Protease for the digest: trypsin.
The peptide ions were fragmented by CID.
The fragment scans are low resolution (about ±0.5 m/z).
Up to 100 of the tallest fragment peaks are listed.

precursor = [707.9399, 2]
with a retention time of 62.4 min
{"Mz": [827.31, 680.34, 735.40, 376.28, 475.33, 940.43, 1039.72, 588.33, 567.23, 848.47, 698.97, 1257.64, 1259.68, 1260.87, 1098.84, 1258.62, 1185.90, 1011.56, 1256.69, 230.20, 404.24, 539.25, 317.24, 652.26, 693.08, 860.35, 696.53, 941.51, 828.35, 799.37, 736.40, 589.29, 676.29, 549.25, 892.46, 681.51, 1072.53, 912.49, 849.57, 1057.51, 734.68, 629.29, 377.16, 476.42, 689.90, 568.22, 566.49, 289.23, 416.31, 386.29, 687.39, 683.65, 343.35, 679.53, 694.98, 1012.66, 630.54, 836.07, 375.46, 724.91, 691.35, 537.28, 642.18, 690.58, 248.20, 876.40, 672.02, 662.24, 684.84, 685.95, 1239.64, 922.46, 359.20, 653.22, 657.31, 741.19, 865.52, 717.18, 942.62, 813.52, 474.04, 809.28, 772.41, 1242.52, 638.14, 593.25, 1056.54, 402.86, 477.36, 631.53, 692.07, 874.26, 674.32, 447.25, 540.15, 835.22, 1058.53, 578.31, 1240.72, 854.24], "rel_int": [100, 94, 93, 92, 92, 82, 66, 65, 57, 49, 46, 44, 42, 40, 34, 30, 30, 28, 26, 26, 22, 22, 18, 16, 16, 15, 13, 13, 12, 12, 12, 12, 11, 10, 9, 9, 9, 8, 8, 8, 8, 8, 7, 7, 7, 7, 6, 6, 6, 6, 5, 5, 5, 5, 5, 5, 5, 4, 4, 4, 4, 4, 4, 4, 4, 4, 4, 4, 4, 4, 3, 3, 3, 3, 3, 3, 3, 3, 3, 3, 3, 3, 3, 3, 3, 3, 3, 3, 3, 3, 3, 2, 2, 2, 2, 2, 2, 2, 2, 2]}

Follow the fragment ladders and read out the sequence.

For precursor m/z 707.9399 and charge 2+: neutral mass 1413.865 Da.

y ladder, read from the C-terminal end, beginning with water plus a proton (19.018):
y2 475.33: +456.31 = possibly K(+229.16) + V (order not shown)
y3 588.33: +113.00 = L/I
y4 735.40: +147.07 = F
y5 848.47: +113.07 = L/I
y6 1011.56: +163.09 = Y
y7 1098.84: +87.28 = S
The last y ion falls 316.03 short of MH+, which corresponds to S with the terminal +229.16

The b ions, taken from the N-terminus, build up from a proton (1.007):
b1 317.24: +316.23 = S with the terminal +229.16
b2 404.24: +87.00 = S
b3 567.23: +162.99 = Y
b4 680.34: +113.11 = L/I
b5 827.31: +146.97 = F
b6 940.43: +113.12 = L/I
b7 1039.72: +99.29 = V
MH+ less water exceeds the last b ion by 357.14, corresponding to K(+229.16)

So the match is [+229.1629]-SSYLFIVK[+229.1629], and its mass works out to 1413.864 Da. Caveat: nothing in these steps tells L from I.

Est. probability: 99%
Fragment matches: 475.33 = y2, 588.33 = y3, 735.40 = y4, 848.47 = y5, 1011.56 = y6, 1098.84 = y7, 317.24 = b1, 404.24 = b2, 567.23 = b3, 680.34 = b4, 827.31 = b5, 940.43 = b6, 1039.72 = b7, 359.20 = y1-NH3, 386.29 = b2-H2O, 549.25 = b3-H2O, 662.24 = b4-H2O, 922.46 = b6-H2O, 289.23 = a1, 539.25 = a3, 652.26 = a4, 799.37 = a5, 912.49 = a6, 376.28 = y1 or a2, 698.97 = prec-H2O++, 476.42 = y2 isotope, 568.22 = b3 isotope, 589.29 = y3 isotope, 681.51 = b4 isotope, 736.40 = y4 isotope, 828.35 = b5 isotope, 849.57 = y5 isotope, 941.51 = b6 isotope, 1012.66 = y6 isotope